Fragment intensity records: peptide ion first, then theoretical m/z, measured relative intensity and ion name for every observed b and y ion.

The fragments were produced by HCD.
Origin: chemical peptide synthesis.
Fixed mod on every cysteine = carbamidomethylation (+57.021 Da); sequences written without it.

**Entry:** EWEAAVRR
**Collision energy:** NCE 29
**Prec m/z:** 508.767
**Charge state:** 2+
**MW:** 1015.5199
175.119 54.98 [y1], 286.685 50.00 [y5²⁺], 316.129 14.00 [b2], 331.220 4.00 [y2], 351.206 16.00 [y6²⁺], 430.288 7.00 [y3], 444.246 100.00 [y7²⁺], 445.172 7.00 [b3]
501.326 12.00 [y4], 516.209 1.00 [b4], 572.363 23.00 [y5], 587.246 3.00 [b5], 686.314 2.00 [b6], 701.405 29.00 [y6], 842.416 32.01 [b7]
END

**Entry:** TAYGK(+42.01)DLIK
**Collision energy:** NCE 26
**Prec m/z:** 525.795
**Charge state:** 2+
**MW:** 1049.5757
147.113 15.00 [y1], 173.092 40.99 [b2], 260.197 7.00 [y2], 336.155 5.00 [b3], 373.281 3.00 [y3], 439.753 77.00 [y7²⁺], 475.271 3.00 [y8²⁺], 488.308 6.00 [y4]
658.413 7.00 [y5], 715.435 56.98 [y6], 791.393 9.00 [b7], 878.498 100.00 [y7], 904.477 2.00 [b8], 949.535 3.00 [y8]
END

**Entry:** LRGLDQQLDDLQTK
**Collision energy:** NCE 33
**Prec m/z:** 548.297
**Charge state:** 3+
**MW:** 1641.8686
147.113 6.00 [y1], 248.160 21.00 [y2], 270.192 7.00 [b2], 278.166 14.00 [b5²⁺], 327.214 4.00 [b3], 342.195 30.00 [b6²⁺], 376.219 14.00 [y3], 406.225 12.00 [b7²⁺]
416.724 2.00 [y7²⁺], 440.298 22.00 [b4], 462.767 2.00 [b8²⁺], 489.303 25.00 [y4], 520.280 1.00 [b9²⁺], 555.325 83.98 [b5], 604.330 30.00 [y5], 683.383 48.00 [b6]
698.365 2.00 [b12²⁺], 719.357 100.00 [y6], 811.442 50.00 [b7], 832.441 48.00 [y7], 924.526 1.00 [b8], 960.500 4.00 [y8], 1154.580 2.00 [b10]
END